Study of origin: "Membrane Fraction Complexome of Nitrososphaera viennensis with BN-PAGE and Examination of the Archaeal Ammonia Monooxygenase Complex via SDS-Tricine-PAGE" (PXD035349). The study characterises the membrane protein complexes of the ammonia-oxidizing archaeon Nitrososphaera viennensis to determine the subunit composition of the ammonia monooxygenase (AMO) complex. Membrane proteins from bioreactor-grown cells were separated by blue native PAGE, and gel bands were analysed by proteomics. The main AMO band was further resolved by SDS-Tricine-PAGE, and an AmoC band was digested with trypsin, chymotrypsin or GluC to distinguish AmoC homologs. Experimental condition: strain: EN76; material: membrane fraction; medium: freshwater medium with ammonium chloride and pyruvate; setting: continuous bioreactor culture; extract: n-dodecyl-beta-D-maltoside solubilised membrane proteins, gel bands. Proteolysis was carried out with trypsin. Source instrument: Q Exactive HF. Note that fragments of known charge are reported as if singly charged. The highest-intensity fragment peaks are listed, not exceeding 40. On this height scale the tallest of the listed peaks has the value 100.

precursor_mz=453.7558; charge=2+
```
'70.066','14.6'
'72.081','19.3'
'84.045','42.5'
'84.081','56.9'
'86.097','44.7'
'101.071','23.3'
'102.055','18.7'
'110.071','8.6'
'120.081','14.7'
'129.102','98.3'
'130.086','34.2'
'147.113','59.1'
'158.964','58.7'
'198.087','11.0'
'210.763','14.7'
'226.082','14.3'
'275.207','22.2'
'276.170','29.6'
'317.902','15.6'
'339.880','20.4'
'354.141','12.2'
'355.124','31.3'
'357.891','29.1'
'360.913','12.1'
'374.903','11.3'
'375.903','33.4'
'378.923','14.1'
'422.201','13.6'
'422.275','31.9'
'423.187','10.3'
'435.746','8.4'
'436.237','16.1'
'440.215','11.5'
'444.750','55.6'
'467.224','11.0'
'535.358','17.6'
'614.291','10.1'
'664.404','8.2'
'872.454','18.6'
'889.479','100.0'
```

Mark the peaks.
Imm-E-H2O: 84.045
Imm-K-NH3: 84.081
Imm-L/I: 86.097
a1: 101.071
Imm-E: 102.055
Imm-F: 120.081
y1-H2O: 129.102
y1-NH3: 130.086
y1: 147.113
b2-NH3: 226.082
y2: 275.207
b3-H2O: 354.141
b3-NH3: 355.124
y3: 422.275
precursor-H2O++: 444.750
b4-H2O: 467.224
y4: 535.358
b5-H2O: 614.291
y5: 664.404

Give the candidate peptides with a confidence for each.
QNEIFKK (prob. 99%)

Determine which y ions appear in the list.
y1, y2, y3, y4 and y5.

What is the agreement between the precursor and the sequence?
The calculated m/z is 453.7558, so the error is 0.0 ppm.

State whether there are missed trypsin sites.
The chain stayed uncut after K6, which makes 1.